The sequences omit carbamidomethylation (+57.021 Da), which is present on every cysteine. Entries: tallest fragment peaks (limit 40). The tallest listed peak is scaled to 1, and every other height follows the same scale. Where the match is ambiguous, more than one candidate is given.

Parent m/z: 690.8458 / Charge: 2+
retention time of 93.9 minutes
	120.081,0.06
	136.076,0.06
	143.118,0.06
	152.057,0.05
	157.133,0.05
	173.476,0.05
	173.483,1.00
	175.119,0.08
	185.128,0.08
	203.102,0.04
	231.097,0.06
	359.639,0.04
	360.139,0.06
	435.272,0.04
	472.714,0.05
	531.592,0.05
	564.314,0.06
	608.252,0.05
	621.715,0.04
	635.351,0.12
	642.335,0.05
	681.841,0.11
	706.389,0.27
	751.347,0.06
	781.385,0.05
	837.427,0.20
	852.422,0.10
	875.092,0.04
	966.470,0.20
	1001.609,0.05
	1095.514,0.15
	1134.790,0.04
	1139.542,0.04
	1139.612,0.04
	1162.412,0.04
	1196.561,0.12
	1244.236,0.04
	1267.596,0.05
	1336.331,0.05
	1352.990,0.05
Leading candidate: LATEEMAAEFIR
Assignment confidence: 0.99
Alternatives: -
Chemical formula: C60H97N15O20S
Precursor error: +1.1 ppm
Intensity explained: 45%
Bond coverage: 10 of 11
Observed mass: 1379.677 Da
Ions assigned:
- y1, 175.12
- y3, 435.27
- y4, 564.31
- y5, 635.35
- y6, 706.39
- y7, 837.43
- y8, 966.47
- y9, 1095.51
- y10, 1196.56
- y11, 1267.60
- b2, 185.13
- a2, 157.13
- precursor-H2O(2+), 681.84
- internal TE-CO, 203.10
- internal TE, 231.10
- internal TEE, 360.14
- immonium F, 120.08

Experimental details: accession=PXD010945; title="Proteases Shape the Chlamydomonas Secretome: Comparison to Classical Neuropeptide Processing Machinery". The biological material was derived from Chlamydomonas reinhardtii. Sample conditions: material: soluble secretome of mating gametes; extract: SDS-PAGE gel slice, tryptic digest. The digestion used trypsin. Instrument = Orbitrap Fusion; fragmentation = HCD.